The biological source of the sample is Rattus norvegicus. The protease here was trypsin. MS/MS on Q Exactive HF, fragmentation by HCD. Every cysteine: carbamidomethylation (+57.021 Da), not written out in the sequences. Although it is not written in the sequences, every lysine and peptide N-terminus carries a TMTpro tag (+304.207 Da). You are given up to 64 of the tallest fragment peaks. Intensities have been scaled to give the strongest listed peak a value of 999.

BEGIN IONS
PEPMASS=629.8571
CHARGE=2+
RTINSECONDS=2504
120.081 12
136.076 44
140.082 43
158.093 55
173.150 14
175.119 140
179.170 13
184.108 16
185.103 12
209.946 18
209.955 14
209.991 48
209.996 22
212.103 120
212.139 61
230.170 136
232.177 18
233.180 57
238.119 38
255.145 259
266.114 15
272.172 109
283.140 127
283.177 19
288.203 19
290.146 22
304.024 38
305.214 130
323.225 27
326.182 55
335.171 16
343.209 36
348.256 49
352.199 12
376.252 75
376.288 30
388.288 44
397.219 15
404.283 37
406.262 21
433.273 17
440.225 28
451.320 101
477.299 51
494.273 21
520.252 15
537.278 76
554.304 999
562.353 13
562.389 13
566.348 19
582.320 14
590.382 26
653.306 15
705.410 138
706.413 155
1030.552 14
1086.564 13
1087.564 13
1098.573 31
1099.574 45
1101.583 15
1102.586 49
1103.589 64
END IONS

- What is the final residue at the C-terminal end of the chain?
  That is arginine (R).

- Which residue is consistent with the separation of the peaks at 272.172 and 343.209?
  The observed gap, 71.037, agrees with the residue mass of alanine (A), 71.037.

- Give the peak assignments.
  158.093 → y1-NH3
175.119 → y1
184.108 → internal PN-CO
212.103 → internal PN
255.145 → y2-NH3
272.172 → y2
283.140 → internal PNA
305.214 → tag ion
326.182 → y3-NH3
335.171 → y6 2+
343.209 → y3
348.256 → a1
376.252 → b1
440.225 → y4-NH3
477.299 → b2
537.278 → y5-NH3
554.304 → y5
562.389 → a3
590.382 → b3
705.410 → b4

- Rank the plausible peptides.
  1. ATLDPNAPR (0.99)

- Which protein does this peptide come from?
  Cytochrome P450 2B3 (Cyp2b3, P13107), residues 254 to 262 (not unique: other genes encoding it, 1).

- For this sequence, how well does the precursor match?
  The computed m/z is 629.8574; the error is therefore -0.4 ppm.